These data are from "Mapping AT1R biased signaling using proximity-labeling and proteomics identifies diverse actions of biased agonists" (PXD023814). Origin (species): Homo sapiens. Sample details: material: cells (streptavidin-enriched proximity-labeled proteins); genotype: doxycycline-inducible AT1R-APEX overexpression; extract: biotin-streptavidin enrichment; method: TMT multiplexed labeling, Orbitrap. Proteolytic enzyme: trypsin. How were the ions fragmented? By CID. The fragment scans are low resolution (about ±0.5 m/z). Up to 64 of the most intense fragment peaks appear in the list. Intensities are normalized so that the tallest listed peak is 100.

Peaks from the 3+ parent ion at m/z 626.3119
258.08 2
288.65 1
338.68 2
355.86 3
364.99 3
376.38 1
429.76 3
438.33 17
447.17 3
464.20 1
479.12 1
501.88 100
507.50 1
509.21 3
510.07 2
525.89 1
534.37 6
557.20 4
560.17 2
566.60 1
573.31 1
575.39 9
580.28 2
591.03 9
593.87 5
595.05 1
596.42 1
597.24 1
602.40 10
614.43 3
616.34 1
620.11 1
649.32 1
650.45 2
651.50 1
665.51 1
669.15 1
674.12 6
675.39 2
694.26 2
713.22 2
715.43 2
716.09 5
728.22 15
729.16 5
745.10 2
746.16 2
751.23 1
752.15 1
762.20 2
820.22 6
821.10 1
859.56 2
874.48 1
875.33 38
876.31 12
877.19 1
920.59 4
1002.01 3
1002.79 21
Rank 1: (tmt)-NSPSLFPC(cam)APLC(cam)ER
Certainty: 0.99
Other contenders: -
Theoretical neutral mass: 1875.9174 Da
Intensity explained: 62%
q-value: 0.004
Protein: ERBB receptor feedback inhibitor 1 (ERRFI1, Q9UJM3)
Residues: 135-148
Species: Homo sapiens
Neutral mass: 1875.914 Da
Peaks accounted for: {"501.88": "y8^2", "875.33": "b6", "438.33": "b6^2", "728.22": "b5", "876.31": "b6 13C", "602.40": "b9^2", "575.39": "y9^2", "674.12": "y5", "729.16": "b5 13C", "675.39": "y11^2", "745.10": "y6"}